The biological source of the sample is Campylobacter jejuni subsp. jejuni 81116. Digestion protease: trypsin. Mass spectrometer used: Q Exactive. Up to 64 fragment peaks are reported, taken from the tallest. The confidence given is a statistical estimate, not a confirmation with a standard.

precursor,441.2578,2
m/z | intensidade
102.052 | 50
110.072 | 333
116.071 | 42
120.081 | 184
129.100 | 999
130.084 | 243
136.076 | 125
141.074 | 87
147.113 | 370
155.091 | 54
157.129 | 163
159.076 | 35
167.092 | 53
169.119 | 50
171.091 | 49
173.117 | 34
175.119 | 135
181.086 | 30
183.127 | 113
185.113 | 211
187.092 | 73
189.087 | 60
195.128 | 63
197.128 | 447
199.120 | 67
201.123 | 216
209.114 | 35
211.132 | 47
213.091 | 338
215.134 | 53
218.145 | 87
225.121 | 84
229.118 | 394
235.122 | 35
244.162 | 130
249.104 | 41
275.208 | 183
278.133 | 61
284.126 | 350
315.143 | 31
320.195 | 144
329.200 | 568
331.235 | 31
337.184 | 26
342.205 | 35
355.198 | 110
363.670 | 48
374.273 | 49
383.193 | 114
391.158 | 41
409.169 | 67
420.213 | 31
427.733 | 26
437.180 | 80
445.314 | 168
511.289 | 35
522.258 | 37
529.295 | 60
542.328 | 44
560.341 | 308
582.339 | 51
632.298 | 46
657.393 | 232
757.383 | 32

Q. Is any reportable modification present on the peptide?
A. Yes, it bears cyclisation to pyroglutamate on the N-terminus.

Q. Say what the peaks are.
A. y1 +K = 147.113 | y2 +K = 275.208 | y3 +V = 374.273 | y4 +A = 445.314 | y5 +D = 560.341 | y6 +P = 657.393 | y6++ = 329.200 | b2 +(pyro)-QL = 225.121 | y5-H2O = 542.328 | y6-H2O++ = 320.195 | a2 = 197.128 | int PDA = 284.126 | int PDAV = 383.193 | int PDAVK = 511.289

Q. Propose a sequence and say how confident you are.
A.
1. (pyro)-QLPDAVKK (secure)

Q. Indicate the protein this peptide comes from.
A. Pyruvate:ferredoxin (Flavodoxin) oxidoreductase (GFG18_03360, A0A6C7WNV7), residues 523 to 530; number of other genes with the same peptide: 3.

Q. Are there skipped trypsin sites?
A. 1 missed: after K7.